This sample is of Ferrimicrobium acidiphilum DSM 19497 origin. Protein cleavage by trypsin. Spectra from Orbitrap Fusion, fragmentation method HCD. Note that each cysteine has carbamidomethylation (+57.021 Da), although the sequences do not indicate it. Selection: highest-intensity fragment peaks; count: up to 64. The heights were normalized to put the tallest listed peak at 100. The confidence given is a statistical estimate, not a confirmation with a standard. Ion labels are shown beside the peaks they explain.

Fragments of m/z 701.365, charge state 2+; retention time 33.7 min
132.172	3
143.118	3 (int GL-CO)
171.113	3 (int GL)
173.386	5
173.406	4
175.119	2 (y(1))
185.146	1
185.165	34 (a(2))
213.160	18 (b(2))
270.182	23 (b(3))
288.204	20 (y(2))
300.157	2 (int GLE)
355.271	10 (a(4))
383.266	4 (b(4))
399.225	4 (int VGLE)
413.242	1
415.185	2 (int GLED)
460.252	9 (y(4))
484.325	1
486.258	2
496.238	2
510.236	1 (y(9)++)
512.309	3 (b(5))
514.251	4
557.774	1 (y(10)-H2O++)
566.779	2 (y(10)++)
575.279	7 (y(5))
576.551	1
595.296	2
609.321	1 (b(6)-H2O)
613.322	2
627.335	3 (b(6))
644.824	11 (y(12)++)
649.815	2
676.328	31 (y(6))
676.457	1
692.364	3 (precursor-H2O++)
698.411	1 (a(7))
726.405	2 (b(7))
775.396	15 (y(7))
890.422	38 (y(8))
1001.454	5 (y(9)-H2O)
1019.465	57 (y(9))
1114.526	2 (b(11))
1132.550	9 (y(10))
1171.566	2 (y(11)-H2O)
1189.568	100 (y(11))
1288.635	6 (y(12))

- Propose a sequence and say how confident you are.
  IVGLEDVTDGDIR
Est. probability: 0.99